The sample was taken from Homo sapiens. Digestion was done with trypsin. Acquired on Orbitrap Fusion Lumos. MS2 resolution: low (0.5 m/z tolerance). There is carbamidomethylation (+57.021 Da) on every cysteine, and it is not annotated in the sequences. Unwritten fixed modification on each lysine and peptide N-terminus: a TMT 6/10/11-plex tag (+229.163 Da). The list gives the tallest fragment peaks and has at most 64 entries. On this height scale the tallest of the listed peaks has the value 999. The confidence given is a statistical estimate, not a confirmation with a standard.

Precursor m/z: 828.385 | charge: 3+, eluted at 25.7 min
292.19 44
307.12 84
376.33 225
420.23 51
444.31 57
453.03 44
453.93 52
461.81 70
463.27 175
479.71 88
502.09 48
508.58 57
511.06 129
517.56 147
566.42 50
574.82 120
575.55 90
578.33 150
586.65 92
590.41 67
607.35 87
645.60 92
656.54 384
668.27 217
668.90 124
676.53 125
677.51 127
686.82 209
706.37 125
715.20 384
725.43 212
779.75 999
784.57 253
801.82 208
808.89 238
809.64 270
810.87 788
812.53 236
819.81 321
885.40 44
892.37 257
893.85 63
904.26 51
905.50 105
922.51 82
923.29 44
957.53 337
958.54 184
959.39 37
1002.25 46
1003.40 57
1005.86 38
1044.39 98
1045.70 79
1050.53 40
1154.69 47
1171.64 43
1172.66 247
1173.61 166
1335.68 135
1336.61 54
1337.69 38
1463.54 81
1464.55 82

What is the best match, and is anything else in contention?
INEELESQYQQS[+79.9663]M[+15.9949]DSK
Confidence: very high, 99%

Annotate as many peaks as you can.
y11-H3PO4^2+ at 779.75, b4 or y10-H3PO4^2+ at 715.20, y8^2+ at 656.54, b6 at 957.53, y11-H2O^2+ or y11-NH3^2+ at 819.81, y5 at 892.37, b8 at 1172.66, y1 at 376.33, b9^2+ at 668.27, y4 at 725.43, b6 M+1 at 958.54, y2 at 463.27, b8 M+1 at 1173.61, y3 at 578.33, b9 at 1335.68, y7^2+ at 574.82, y8-H3PO4^2+ at 607.35, y6-H3PO4 at 922.51, y6-H3PO4^2+ at 461.81, y6-NH3 at 1003.40, b9 M+1 at 1336.61, b8-H2O at 1154.69, y7-H3PO4 at 1050.53

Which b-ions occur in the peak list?
b6, b8 and b9.